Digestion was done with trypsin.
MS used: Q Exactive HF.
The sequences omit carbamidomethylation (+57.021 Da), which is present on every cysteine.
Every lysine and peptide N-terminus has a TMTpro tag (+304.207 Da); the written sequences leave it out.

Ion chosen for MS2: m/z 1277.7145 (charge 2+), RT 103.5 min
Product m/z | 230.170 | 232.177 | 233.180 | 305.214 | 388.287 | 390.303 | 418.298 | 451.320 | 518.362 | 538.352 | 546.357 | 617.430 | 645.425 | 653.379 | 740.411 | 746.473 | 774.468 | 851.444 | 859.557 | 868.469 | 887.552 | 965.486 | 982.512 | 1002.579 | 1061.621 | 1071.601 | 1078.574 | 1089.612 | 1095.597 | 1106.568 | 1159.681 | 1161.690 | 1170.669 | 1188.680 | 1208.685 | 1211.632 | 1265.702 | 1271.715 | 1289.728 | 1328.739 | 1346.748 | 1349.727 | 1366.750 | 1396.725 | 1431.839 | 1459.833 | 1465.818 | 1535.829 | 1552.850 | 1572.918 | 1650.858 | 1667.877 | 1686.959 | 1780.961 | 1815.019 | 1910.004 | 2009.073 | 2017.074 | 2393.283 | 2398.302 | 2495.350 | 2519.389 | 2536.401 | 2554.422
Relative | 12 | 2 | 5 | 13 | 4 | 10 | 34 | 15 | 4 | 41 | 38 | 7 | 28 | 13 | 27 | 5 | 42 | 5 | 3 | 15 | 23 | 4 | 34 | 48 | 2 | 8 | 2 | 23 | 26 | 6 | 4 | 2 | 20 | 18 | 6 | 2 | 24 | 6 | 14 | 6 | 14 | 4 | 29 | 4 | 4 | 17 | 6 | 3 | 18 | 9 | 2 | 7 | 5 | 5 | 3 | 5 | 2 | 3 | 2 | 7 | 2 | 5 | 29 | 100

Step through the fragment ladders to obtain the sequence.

Taking the precursor at m/z 1277.7145 with its charge of 2+, we get a neutral mass of 2553.414 Da.

The y ions, taken from the C-terminus, build up from water plus a proton (19.018):
y1 451.320: +432.302 = K(+304.21)
y2 538.352: +87.032 = S
y3 653.379: +115.027 = D
y4 740.411: +87.032 = S
y5 868.469: +128.058 = Q
y6 982.512: +114.043 = N
y7 1095.597: +113.085 = L/I
y8 1208.685: +113.088 = L/I
y9 1265.702: +57.017 = G
y10 1366.750: +101.048 = T
y11 1465.818: +99.068 = V
y12 1552.850: +87.032 = S
y13 1667.877: +115.027 = D
y14 1780.961: +113.084 = L/I
y15 1910.004: +129.043 = E
y16 2009.073: +99.069 = V
End of the y ladder to MH+: 545.35 = possibly L/I + Q, after taking off the terminal +304.21

For the b series, read from the N-terminus and start from a proton (1.007):
b1 418.298: +417.291 = L/I with the terminal +304.21
b2 546.357: +128.059 = Q
b3 645.425: +99.068 = V
b4 774.468: +129.043 = E
b5 887.552: +113.084 = L/I
b6 1002.579: +115.027 = D
b7 1089.612: +87.033 = S
b8 1188.680: +99.068 = V
b9 1289.728: +101.048 = T
b10 1346.748: +57.020 = G
b11 1459.833: +113.085 = L/I
b12 1572.918: +113.085 = L/I
b13 1686.959: +114.041 = N
b14 1815.019: +128.060 = Q
b16 2017.074: +202.055 = possibly D + S
What remains between the final b ion and the whole peptide (MH+, less water)? 519.34 = possibly K(+304.21) + S

The matching peptide is LQVELDSVTGLLNQSDSK; 2553.415 Da is its calculated mass. These steps cannot tell L from I.

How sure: very high
Peak identities:
| m/z | ion |
|---|---|
| 451.320 | y1 |
| 538.352 | y2 |
| 653.379 | y3 |
| 740.411 | y4 |
| 868.469 | y5 |
| 982.512 | y6 |
| 1095.597 | y7 |
| 1208.685 | y8 |
| 1265.702 | y9 |
| 1366.750 | y10 |
| 1465.818 | y11 |
| 1552.850 | y12 |
| 1667.877 | y13 |
| 1780.961 | y14 |
| 1910.004 | y15 |
| 2009.073 | y16 |
| 418.298 | b1 |
| 546.357 | b2 |
| 645.425 | b3 |
| 774.468 | b4 |
| 887.552 | b5 |
| 1002.579 | b6 |
| 1089.612 | b7 |
| 1188.680 | b8 |
| 1289.728 | b9 |
| 1346.748 | b10 |
| 1459.833 | b11 |
| 1572.918 | b12 |
| 1686.959 | b13 |
| 1815.019 | b14 |
| 2017.074 | b16 |
| 851.444 | y5-NH3 |
| 965.486 | y6-NH3 |
| 1078.574 | y7-NH3 |
| 1349.727 | y10-NH3 |
| 1535.829 | y12-NH3 |
| 1650.858 | y13-NH3 |
| 1071.601 | b7-H2O |
| 1170.669 | b8-H2O |
| 1271.715 | b9-H2O |
| 1328.739 | b10-H2O |
| 390.303 | a1 |
| 518.362 | a2 |
| 617.430 | a3 |
| 746.473 | a4 |
| 859.557 | a5 |
| 1061.621 | a7 |
| 1431.839 | a11 |
| 2554.422 | p |
| 305.214 | tag ion |